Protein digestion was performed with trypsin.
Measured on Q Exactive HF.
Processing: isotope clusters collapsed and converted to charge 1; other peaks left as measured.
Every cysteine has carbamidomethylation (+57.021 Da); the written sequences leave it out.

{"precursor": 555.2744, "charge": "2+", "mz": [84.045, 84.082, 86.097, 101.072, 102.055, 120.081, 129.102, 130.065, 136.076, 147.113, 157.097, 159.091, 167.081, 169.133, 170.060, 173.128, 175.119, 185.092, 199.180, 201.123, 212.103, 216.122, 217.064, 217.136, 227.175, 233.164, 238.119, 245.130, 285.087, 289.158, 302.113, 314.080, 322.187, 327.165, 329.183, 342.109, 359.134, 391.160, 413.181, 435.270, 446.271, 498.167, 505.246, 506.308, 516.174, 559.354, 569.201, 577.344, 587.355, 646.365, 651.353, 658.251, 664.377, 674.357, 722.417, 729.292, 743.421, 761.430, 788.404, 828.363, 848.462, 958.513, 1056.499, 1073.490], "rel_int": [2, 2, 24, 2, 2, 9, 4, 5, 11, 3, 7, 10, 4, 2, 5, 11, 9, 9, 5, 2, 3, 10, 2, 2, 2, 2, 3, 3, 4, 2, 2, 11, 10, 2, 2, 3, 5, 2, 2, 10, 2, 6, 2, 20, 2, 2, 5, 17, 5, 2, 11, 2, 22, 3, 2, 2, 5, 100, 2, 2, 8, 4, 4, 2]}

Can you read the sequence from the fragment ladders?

With m/z 555.2744 and charge 2+, the precursor has a neutral mass of 1108.534 Da.

y ladder, starting at 19.018 for water plus a proton, read from the C-terminus:
y1 175.119: +156.101 = R
y2 322.187: +147.068 = F
y3 435.270: +113.083 = L/I
y4 506.308: +71.038 = A
y5 577.344: +71.036 = A
y6 664.377: +87.033 = S
y7 761.430: +97.053 = P
y8 848.462: +87.032 = S
The gap from the last y ion to the whole peptide (MH+) is 261.08, which corresponds to perhaps C(+57.02) + T, or M(+15.99) + N (order unknown)

These singly charged ions give only part of the sequence: (261.08 Da)SPSAALFR. Read L as L or I.

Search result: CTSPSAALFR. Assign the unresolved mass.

C[+57.0215]T weighs 261.078, for the gap of 261.08.
The peptide's calculated mass is 1108.534 Da.

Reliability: near certain
Ion assignments:
* 86.097 = imm(L/I)
* 120.081 = imm(F)
* 157.097 = internal SP-CO
* 167.081 = internal SP-H2O
* 175.119 = y1
* 185.092 = internal SP
* 322.187 = y2
* 327.165 = internal PSAA
* 435.270 = y3
* 506.308 = y4
* 577.344 = y5
* 646.365 = y6-H2O
* 664.377 = y6
* 743.421 = y7-H2O
* 761.430 = y7
* 848.462 = y8